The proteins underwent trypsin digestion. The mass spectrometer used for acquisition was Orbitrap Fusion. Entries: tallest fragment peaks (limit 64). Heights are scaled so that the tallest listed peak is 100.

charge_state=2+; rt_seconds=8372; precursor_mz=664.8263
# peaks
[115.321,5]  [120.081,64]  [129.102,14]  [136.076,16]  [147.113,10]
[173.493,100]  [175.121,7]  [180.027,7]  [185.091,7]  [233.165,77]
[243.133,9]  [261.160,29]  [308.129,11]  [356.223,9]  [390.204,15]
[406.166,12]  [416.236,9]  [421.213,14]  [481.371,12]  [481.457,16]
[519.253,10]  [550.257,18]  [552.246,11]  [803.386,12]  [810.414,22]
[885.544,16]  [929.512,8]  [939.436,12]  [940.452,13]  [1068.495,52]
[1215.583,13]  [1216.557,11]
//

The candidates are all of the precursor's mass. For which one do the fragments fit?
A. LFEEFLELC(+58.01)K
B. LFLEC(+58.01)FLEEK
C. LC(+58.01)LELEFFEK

The answer is A.

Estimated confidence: 99%
Annotated peaks: {"immonium F": 120.081, "y1-H2O": 129.102, "y1": 147.113, "a2": 233.165, "int(LE)": 243.133, "b2": 261.160, "y2": 308.129, "b3": 390.204, "y3": 421.213, "b4": 519.253, "y4": 550.257, "y6": 810.414, "y8": 1068.495}